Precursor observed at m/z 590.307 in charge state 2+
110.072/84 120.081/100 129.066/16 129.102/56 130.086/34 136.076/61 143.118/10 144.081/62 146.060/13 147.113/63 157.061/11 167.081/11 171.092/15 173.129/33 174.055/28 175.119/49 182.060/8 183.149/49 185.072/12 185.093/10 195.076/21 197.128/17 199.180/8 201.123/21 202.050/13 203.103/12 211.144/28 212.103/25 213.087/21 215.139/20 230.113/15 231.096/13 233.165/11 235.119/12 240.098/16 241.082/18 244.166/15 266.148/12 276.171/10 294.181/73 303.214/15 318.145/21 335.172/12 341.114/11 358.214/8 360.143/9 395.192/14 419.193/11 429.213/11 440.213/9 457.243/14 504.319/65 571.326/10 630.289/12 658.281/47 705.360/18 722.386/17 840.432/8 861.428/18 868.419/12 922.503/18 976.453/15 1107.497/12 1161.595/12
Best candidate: QESLW[Dioxidation]PIFK
Probability correct: 90%
Calculated monoisotopic mass: 1178.5972 Da
Intensity explained: 40%
Bond coverage: 5 of 8
Organism: Spodoptera frugiperda
Precursor neutral mass: 1178.599 Da
Stretches of unproven order: Q1-E2, S3-L4, P6-I7
Peaks accounted for: 120.08 [immonium F] | 129.10 [y1-H2O] | 130.09 [y1-NH3] | 147.11 [y1] | 230.11 [a2] | 240.10 [b2-H2O] | 241.08 [b2-NH3] | 276.17 [y2-H2O] | 294.18 [y2] | 358.21 [internal PIF] | 419.19 [internal SLW[Dioxidation]] | 429.21 [internal LW[Dioxidation]P] | 440.21 [b4-H2O] | 504.32 [y4] | 658.28 [b5-H2O] | 705.36 [y5-NH3] | 722.39 [y5] | 868.42 [b7-H2O] | 922.50 [y7]

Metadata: Species in the dataset: Spodoptera frugiperda and Trichoplusia ni. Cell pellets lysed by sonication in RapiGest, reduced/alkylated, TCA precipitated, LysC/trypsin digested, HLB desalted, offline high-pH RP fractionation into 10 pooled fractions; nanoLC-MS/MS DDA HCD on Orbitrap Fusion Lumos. The sample: strain: Sf21; material: cells; extract: tryptic peptides, high pH reversed-phase prefractionated; method: MaxQuant Andromeda peak list, HCD FTMS. The proteins underwent trypsin digestion. Note that fragments of known charge are reported as if singly charged.